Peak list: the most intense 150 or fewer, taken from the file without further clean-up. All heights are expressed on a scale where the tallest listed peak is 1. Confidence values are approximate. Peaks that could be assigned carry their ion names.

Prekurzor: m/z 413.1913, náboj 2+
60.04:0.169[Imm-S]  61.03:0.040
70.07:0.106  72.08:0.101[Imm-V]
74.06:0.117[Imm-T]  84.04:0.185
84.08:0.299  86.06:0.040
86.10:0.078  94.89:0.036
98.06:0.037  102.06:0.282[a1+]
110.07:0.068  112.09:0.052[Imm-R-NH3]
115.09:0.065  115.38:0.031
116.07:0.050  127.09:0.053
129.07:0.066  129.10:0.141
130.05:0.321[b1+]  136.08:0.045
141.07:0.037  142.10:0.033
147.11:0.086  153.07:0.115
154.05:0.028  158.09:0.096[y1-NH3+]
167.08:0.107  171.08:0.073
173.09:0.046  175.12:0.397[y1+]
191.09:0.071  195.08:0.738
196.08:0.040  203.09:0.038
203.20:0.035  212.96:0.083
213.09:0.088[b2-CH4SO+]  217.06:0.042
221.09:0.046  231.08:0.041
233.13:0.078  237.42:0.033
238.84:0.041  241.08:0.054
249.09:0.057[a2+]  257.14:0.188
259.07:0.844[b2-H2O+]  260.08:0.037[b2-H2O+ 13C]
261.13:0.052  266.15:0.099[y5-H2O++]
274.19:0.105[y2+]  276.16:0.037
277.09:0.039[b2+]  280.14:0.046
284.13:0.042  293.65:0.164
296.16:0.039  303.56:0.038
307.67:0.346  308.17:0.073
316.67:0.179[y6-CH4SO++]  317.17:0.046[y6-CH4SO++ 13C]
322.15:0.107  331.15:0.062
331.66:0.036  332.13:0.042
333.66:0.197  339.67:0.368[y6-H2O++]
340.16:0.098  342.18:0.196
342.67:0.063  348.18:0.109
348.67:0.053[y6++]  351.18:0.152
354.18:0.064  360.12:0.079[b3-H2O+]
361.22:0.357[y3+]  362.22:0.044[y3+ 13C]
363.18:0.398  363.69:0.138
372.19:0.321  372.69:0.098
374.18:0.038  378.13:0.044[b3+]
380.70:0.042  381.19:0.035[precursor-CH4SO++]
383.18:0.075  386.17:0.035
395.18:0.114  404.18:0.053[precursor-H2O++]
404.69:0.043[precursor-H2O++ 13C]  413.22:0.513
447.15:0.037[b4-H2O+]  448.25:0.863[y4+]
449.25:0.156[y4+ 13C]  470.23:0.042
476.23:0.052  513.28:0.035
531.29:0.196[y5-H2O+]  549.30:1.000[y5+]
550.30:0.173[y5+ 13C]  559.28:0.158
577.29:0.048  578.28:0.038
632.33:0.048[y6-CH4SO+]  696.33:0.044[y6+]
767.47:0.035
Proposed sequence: [Acetyl]-SM[Oxidation]TSSVR
P(correct): 0.99
Other possibilities: -
Monoisotopic mass: 824.3698 Da | Precursor mass error: -2.1 ppm | Cleavages seen: 6 of 6 | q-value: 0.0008 | Species: Bos taurus | Stretches of unproven order: none

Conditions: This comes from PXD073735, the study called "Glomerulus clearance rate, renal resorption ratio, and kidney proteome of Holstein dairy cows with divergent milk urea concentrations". The sample under study is from Bos taurus. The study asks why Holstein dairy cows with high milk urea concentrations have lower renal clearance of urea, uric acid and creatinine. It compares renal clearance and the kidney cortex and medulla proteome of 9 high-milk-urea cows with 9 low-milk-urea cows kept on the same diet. The sample: strain: German Holstein; material: kidney cortex and medulla; medium: total mixed ration, 15% crude protein. The proteins had been digested by trypsin. Spectra were acquired on Q Exactive HF.